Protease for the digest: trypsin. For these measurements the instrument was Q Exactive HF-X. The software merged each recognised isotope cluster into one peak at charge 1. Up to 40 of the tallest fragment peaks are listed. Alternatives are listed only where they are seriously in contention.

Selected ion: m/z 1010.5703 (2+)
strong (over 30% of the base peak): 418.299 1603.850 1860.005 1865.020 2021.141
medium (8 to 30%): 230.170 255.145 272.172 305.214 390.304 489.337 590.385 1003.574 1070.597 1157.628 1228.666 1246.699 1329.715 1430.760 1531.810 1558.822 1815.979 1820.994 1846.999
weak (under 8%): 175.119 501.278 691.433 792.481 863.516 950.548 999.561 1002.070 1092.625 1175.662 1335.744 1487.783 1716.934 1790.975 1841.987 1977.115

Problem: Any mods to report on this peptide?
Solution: Yes, this peptide has a TMTpro tag on the N-terminus.

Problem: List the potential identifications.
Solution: [+304.2071]-IATTTASAATAAAIGATPR [almost certain, 99%]

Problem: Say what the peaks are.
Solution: 175.119 y1 +R, 272.172 y2 +P, 501.278 y5 +GAT, 999.561 y11, 1070.597 y12 +A, 1157.628 y13 +S, 1228.666 y14 +A, 1329.715 y15 +T, 1430.760 y16 +T, 1531.810 y17 +T, 418.299 b1 +[+304.2071]-I, 489.337 b2 +A, 590.385 b3 +T, 691.433 b4 +T, 792.481 b5 +T, 863.516 b6 +A, 950.548 b7 +S, 1092.625 b9 +AA, 1335.744 b12 +TAA, 255.145 y2-NH3, 1003.574 b8-H2O, 1175.662 b10-H2O, 1246.699 b11-H2O, 390.304 a1, 305.214 cleaved tag

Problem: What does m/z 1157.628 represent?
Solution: Assignment for m/z 1157.628: y13, i.e. the last 13 residues (SAATAAAIGATPR), charge 1+.

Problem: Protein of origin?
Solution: Nuclear mitotic apparatus protein 1 (NUMA1, Q14980), residues 2090 to 2108.